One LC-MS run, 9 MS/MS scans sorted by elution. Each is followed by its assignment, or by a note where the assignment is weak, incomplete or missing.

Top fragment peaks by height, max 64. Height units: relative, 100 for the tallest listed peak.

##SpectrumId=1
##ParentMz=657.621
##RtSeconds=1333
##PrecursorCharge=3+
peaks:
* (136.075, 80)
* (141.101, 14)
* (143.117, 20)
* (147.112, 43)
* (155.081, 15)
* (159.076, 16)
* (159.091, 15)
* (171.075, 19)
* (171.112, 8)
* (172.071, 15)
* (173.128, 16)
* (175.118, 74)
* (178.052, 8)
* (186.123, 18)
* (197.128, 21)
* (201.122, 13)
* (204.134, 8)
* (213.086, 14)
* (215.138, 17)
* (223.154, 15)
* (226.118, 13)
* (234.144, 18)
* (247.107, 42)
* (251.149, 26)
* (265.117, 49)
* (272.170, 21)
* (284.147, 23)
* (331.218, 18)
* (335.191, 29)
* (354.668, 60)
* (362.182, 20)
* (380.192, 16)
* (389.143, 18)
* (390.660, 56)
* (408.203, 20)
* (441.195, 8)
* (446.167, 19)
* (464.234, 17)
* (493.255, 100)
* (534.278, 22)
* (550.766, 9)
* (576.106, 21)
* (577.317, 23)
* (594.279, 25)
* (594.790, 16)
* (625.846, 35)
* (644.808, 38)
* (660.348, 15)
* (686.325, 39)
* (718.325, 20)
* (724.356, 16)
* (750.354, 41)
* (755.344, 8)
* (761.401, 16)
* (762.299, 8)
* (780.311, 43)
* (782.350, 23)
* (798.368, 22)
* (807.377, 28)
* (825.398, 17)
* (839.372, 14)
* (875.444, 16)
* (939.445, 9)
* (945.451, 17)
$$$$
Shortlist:
- EYNGAM[Oxidation]TSDGLPEEERR isolated at M+1 [85%]
Peak assignments:
| m/z | ion |
|---|---|
| 136.075 | immonium Y |
| 175.118 | y1 |
| 265.117 | a2 |
| 331.218 | y2 |
| 389.143 | b3-H2O |
| 408.203 | y6²⁺ |
| 446.167 | b4-H2O |
| 493.255 | y8²⁺ |
| 550.766 | y9²⁺ |
| 594.279 | y10²⁺ |
| 644.808 | y11²⁺ |
| 686.325 | y12-CH4SO²⁺ |
| 718.325 | y12²⁺ |
| 750.354 | y14-CH4SO²⁺ |
| 782.350 | y14²⁺ |
| 798.368 | y6-NH3 |
| 807.377 | y15-CH4SO²⁺ |
| 839.372 | y15²⁺ |

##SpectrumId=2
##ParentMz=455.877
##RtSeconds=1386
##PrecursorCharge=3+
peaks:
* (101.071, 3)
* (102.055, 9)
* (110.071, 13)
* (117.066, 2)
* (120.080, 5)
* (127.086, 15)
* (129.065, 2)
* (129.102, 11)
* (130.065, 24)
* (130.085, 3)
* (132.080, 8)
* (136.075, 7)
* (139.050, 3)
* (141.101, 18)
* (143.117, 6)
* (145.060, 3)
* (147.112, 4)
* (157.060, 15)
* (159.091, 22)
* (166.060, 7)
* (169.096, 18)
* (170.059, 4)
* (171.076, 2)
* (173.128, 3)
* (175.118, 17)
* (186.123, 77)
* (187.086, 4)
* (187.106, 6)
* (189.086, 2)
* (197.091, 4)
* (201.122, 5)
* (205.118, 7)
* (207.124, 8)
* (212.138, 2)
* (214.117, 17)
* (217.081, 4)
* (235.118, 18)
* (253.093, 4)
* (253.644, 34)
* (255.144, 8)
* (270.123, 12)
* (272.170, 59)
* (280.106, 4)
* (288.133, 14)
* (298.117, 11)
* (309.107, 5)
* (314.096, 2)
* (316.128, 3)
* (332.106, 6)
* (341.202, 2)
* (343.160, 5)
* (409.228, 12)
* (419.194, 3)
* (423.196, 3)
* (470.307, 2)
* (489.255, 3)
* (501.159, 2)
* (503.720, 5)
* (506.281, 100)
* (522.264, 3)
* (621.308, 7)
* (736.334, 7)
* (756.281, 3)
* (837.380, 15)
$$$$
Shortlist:
- NVEWTDDPHPR [99%]
Peak assignments:
| m/z | ion |
|---|---|
| 102.055 | immonium E |
| 110.071 | immonium H |
| 159.091 | immonium W |
| 175.118 | y1 |
| 186.123 | a2 |
| 189.086 | TD-CO internal |
| 197.091 | b2-NH3 |
| 205.118 | y3²⁺ |
| 207.124 | PH-CO internal |
| 214.117 | b2 |
| 217.081 | TD internal |
| 235.118 | PH internal |
| 253.644 | y4²⁺ |
| 255.144 | y2-NH3 |
| 270.123 | WT-H2O internal |
| 272.170 | y2 |
| 288.133 | WT internal |
| 298.117 | EW-H2O internal |
| 314.096 | TDD-H2O internal |
| 316.128 | EW internal |
| 332.106 | TDD internal |
| 343.160 | b3 |
| 409.228 | y3 |
| 419.194 | y7²⁺ |
| 489.255 | y4-NH3 |
| 503.720 | y8-NH3²⁺ |
| 506.281 | y4 |
| 621.308 | y5 |
| 736.334 | y6 |
| 837.380 | y7 |

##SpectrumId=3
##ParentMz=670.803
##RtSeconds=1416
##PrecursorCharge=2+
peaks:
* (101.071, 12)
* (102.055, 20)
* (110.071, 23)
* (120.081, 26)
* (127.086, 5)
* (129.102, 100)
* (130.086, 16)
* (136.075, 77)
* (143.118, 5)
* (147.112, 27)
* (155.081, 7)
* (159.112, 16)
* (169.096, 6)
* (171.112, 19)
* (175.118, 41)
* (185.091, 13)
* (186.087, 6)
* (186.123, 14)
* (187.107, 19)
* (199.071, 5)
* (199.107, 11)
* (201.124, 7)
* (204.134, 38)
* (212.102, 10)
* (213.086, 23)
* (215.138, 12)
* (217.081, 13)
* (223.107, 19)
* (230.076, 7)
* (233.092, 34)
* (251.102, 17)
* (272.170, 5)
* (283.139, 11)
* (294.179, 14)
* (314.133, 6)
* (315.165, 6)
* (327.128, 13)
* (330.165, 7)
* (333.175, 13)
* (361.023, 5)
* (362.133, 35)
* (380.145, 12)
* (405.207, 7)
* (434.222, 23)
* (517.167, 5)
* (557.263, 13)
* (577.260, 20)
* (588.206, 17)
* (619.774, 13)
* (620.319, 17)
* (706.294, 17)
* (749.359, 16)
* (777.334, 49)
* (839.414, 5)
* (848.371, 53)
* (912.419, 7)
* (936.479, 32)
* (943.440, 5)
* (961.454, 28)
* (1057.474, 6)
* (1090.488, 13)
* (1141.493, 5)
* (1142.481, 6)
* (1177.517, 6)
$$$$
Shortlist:
- YSELAAED[Carbamidomethyl]TER [70%]
Peak assignments:
| m/z | ion |
|---|---|
| 102.055 | immonium E |
| 136.075 | immonium Y |
| 175.118 | y1 |
| 223.107 | a2 |
| 233.092 | b2-H2O |
| 251.102 | b2 |
| 330.165 | SEL internal |
| 362.133 | b3-H2O |
| 380.145 | b3 |
| 405.207 | y3 |
| 577.260 | y4 |
| 706.294 | y5 |
| 777.334 | y6 |
| 848.371 | y7 |
| 943.440 | y8-H2O |
| 961.454 | y8 |
| 1090.488 | y9 |
| 1177.517 | y10 |

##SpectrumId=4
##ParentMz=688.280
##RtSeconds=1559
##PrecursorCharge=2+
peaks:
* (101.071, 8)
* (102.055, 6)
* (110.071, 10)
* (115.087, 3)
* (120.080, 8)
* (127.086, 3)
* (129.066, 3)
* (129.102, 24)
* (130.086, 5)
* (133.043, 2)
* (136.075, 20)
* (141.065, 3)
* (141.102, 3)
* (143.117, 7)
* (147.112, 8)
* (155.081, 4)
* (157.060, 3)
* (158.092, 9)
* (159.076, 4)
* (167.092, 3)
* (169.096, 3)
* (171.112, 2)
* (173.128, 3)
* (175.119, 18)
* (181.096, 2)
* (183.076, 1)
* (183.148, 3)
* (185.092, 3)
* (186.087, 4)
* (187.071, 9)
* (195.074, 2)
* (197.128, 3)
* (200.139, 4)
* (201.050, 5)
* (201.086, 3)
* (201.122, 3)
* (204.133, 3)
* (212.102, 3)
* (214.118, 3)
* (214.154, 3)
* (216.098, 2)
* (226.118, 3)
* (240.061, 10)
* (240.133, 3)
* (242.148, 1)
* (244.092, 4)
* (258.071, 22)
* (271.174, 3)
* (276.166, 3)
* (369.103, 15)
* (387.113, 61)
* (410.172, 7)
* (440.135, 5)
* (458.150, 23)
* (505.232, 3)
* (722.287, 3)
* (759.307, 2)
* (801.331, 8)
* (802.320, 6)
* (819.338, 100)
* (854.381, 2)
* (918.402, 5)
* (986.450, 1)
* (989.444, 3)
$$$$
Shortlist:
- [Formyl]-DGGEAVPGC[Carbamidomethyl]SGGER [85%]
Peak assignments:
| m/z | ion |
|---|---|
| 102.055 | immonium E |
| 127.086 | PG-CO internal |
| 133.043 | immonium C(cam) |
| 143.117 | AV-CO internal |
| 155.081 | PG internal |
| 158.092 | y1-NH3 |
| 159.076 | GE-CO internal |
| 171.112 | AV internal |
| 175.119 | y1 |
| 183.076 | EA-H2O internal |
| 187.071 | GE internal |
| 197.128 | VP internal |
| 201.050 | b2 |
| 201.086 | EA internal |
| 240.061 | b3-H2O |
| 244.092 | GGE internal |
| 258.071 | b3 |
| 369.103 | b4-H2O |
| 387.113 | b4 |
| 410.172 | y8²⁺ |
| 440.135 | b5-H2O |
| 458.150 | b5 |
| 505.232 | y5 |
| 722.287 | y7 |
| 801.331 | y8-H2O |
| 802.320 | y8-NH3 |
| 819.338 | y8 |
| 918.402 | y9 |
| 989.444 | y10 |

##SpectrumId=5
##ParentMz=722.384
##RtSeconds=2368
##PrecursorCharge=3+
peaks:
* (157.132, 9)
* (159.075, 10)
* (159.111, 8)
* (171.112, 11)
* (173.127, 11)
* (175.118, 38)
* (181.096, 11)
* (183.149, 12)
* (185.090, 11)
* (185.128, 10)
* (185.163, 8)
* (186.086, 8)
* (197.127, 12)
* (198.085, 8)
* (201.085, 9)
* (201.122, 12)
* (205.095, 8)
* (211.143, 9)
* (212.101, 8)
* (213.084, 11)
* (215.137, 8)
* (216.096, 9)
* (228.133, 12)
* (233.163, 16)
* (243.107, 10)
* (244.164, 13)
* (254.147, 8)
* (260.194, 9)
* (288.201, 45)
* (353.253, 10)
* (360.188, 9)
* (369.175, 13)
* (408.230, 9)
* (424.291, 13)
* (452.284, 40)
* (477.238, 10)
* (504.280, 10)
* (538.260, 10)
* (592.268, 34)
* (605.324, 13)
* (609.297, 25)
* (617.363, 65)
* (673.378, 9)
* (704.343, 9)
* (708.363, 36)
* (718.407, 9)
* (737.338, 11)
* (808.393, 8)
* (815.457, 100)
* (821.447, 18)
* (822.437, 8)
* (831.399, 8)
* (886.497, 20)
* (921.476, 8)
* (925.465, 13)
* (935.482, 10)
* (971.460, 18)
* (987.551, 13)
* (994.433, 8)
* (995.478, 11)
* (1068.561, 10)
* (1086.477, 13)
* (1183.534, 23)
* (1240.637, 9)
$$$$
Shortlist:
- VATHEAVLNQNTAPLTTDLR isolated at M+1 [98%]
Peak assignments:
| m/z | ion |
|---|---|
| 171.112 | b2 |
| 175.118 | y1 |
| 183.149 | PL-CO internal |
| 197.127 | LT-H2O internal |
| 198.085 | NT-H2O internal |
| 201.085 | EA internal |
| 211.143 | PL internal |
| 215.137 | LT internal |
| 216.096 | NT internal |
| 228.133 | LN internal |
| 243.107 | NQ internal |
| 244.164 | a3 |
| 254.147 | b3-H2O |
| 288.201 | y2 |
| 408.230 | y7²⁺ |
| 504.280 | y4 |
| 538.260 | b5 |
| 605.324 | y5 |
| 609.297 | b6 |
| 708.363 | b7 |
| 718.407 | y6 |
| 815.457 | y7 |
| 821.447 | b8 |
| 886.497 | y8 |
| 935.482 | b9 |
| 987.551 | y9 |

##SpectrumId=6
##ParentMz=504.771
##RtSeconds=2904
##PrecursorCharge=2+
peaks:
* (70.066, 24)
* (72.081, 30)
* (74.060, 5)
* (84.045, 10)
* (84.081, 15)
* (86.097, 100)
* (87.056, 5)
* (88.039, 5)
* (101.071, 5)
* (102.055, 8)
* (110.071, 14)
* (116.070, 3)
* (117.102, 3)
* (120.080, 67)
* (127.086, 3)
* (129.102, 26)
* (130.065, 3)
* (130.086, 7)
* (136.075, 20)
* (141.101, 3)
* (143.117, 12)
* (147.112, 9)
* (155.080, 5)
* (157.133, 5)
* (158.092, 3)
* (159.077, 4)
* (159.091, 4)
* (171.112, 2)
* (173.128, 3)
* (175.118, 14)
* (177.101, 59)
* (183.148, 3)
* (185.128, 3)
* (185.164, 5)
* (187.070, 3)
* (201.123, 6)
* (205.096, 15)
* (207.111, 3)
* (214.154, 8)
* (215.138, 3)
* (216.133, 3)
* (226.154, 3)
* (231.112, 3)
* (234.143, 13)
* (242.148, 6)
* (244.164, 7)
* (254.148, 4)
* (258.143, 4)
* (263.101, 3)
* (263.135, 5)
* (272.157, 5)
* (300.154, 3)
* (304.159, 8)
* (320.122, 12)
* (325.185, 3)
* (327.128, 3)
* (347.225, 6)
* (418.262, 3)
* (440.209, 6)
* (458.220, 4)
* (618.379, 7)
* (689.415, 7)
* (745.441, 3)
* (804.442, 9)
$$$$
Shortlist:
- GFDALSAISK [99%]
Peak assignments:
| m/z | ion |
|---|---|
| 84.081 | immonium K-NH3 |
| 86.097 | immonium L/I |
| 88.039 | immonium D |
| 120.080 | immonium F |
| 129.102 | y1-H2O |
| 130.086 | y1-NH3 |
| 147.112 | y1 |
| 157.133 | AL-CO internal |
| 159.077 | SA internal |
| 173.128 | LS-CO internal |
| 177.101 | a2 |
| 185.128 | AL internal |
| 187.070 | DA internal |
| 201.123 | LS internal |
| 205.096 | b2 |
| 216.133 | y2-H2O |
| 234.143 | y2 |
| 254.148 | ALS-H2O internal |
| 263.101 | FD internal |
| 272.157 | ALS internal |
| 300.154 | DAL internal |
| 320.122 | b3 |
| 347.225 | y3 |
| 418.262 | y4 |
| 618.379 | y6 |
| 689.415 | y7 |
| 804.442 | y8 |

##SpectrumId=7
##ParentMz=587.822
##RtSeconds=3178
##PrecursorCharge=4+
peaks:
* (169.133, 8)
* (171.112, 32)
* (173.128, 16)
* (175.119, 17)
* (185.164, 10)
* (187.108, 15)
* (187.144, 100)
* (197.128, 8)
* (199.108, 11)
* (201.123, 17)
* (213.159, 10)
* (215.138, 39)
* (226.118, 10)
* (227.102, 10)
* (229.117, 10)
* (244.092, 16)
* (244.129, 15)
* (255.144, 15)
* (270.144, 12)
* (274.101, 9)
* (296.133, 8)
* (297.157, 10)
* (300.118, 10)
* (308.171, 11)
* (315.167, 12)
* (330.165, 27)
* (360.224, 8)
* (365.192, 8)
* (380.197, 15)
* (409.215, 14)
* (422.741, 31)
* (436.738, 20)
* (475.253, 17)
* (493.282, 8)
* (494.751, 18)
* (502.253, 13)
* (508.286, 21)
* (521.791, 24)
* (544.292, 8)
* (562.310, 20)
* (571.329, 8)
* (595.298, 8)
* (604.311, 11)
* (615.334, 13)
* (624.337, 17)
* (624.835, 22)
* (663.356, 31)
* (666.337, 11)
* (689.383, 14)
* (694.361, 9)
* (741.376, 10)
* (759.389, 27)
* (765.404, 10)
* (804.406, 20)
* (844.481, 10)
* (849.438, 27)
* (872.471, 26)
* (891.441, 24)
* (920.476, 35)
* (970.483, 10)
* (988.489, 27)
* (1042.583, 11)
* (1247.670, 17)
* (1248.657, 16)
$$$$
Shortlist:
- LNHHLSGLLGVSSLAWTGHIVH [99%]
Peak assignments:
| m/z | ion |
|---|---|
| 226.118 | GVS-H2O internal |
| 244.129 | GVS internal |
| 255.144 | y2 |
| 296.133 | TGH internal |
| 308.171 | b5²⁺ |
| 365.192 | b3 |
| 380.197 | b7²⁺ |
| 436.738 | b8²⁺ |
| 493.282 | b9²⁺ |
| 502.253 | b4 |
| 521.791 | b10²⁺ |
| 562.310 | y5 |
| 571.329 | b11²⁺ |
| 604.311 | y11²⁺ |
| 615.334 | b5 |
| 663.356 | y6 |
| 741.376 | b7-H2O |
| 759.389 | b7 |
| 844.481 | a8 |
| 849.438 | y7 |
| 872.471 | b8 |
| 920.476 | y8 |
| 1042.583 | b10 |

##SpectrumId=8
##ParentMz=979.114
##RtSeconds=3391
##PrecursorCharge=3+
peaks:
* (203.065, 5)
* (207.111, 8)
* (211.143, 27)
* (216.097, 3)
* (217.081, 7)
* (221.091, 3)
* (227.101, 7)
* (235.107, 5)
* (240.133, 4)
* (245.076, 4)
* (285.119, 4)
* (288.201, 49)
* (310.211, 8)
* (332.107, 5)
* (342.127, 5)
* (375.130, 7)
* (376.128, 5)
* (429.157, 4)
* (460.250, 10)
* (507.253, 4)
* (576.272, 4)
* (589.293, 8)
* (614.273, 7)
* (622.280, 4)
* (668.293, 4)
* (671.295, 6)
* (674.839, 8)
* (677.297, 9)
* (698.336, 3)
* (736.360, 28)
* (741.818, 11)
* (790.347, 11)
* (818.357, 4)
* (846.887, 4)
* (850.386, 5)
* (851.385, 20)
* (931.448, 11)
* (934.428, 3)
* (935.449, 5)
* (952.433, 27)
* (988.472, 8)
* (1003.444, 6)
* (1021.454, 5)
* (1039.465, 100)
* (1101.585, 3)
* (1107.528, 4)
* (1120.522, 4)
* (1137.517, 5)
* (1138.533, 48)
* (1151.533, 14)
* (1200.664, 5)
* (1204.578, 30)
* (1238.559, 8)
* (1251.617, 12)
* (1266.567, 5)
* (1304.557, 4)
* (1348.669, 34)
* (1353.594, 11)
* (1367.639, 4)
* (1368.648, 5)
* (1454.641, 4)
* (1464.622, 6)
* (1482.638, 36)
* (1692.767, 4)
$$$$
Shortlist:
- SEGEMKGFLGYSD[Carbamidomethyl]EPLVSTDFEGDLR [10%]
- SEGEMKGFLGYSDE[Carbamidomethyl]PLVSTDFEGDLR [10%]
- SEGE[Carbamidomethyl]MKGFLGYSDEPLVSTDFEGDLR [10%]
- SEGEM[Carbamidomethyl]KGFLGYSDEPLVSTDFEGDLR [5%]
Peak assignments under the best match:
| m/z | ion |
|---|---|
| 211.143 | PL internal |
| 217.081 | b2 |
| 221.091 | GY internal |
| 227.101 | EP internal |
| 288.201 | y2 |
| 310.211 | PLV internal |
| 460.250 | y4 |
| 589.293 | y5 |
| 674.839 | y12²⁺ |
| 736.360 | y6 |
| 851.385 | y7 |
| 934.428 | y8-H2O |
| 952.433 | y8 |
| 1021.454 | y9-H2O |
| 1039.465 | y9 |
| 1120.522 | y10-H2O |
| 1137.517 | y20²⁺ |
| 1138.533 | y10 |
| 1251.617 | y11 |
| 1348.669 | y12 |

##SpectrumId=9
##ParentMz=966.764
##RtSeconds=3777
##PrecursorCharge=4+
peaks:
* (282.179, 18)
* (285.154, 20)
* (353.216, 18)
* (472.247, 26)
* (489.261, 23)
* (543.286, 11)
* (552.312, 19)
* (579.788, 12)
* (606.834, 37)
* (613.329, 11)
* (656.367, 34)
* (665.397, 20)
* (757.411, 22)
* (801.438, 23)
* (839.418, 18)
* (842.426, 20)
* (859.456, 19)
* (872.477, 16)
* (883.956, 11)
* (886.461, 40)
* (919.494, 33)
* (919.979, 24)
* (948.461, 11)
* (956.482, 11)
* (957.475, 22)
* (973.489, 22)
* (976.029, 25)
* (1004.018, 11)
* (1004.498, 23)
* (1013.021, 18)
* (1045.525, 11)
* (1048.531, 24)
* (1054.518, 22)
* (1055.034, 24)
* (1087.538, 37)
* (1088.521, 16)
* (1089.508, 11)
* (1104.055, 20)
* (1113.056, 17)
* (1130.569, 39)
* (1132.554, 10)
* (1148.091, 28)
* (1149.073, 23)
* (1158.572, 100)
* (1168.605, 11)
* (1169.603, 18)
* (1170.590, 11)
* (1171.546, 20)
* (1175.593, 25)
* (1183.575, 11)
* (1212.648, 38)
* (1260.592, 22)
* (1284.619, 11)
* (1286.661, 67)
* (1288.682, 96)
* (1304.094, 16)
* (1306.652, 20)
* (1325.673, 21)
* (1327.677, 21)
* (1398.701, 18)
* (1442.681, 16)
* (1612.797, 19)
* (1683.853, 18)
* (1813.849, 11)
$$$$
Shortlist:
- SRLDALTESNAKPAIAQAIVEAGLDDPDKAAAAVENVK isolated at M+2 [99%]
Peak assignments:
| m/z | ion |
|---|---|
| 282.179 | PAI internal |
| 285.154 | AAAA internal |
| 353.216 | PAIA internal |
| 472.247 | b4 |
| 489.261 | y4 |
| 543.286 | b5 |
| 552.312 | PAIAQA internal |
| 579.788 | b11²⁺ |
| 606.834 | y12²⁺ |
| 613.329 | b18³⁺ |
| 656.367 | b6 |
| 757.411 | b7 |
| 801.438 | y8 |
| 842.426 | y17²⁺ |
| 859.456 | y26³⁺ |
| 872.477 | y9 |
| 883.956 | b17²⁺ |
| 886.461 | b8 |
| 919.494 | b18²⁺ |
| 956.482 | y19²⁺ |
| 973.489 | b9 |
| 976.029 | b19²⁺ |
| 1004.018 | y20-H2O²⁺ |
| 1004.498 | y20-NH3²⁺ |
| 1013.021 | y20²⁺ |
| 1048.531 | y21²⁺ |
| 1087.538 | b10 |
| 1104.055 | y22-NH3²⁺ |
| 1130.569 | a11 |
| 1148.091 | y23²⁺ |
| 1158.572 | b11 |
| 1212.648 | y12 |
| 1286.661 | b12 |
| 1288.682 | y26²⁺ |
| 1325.673 | b26²⁺ |
| 1327.677 | y13 |
| 1442.681 | y14 |
| 1612.797 | y16 |
| 1683.853 | y17 |

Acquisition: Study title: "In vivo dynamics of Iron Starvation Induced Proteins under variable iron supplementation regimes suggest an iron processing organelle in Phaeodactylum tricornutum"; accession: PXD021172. Species of origin: Phaeodactylum tricornutum. The digest was prepared with trypsin. Instrument: Q Exactive Plus.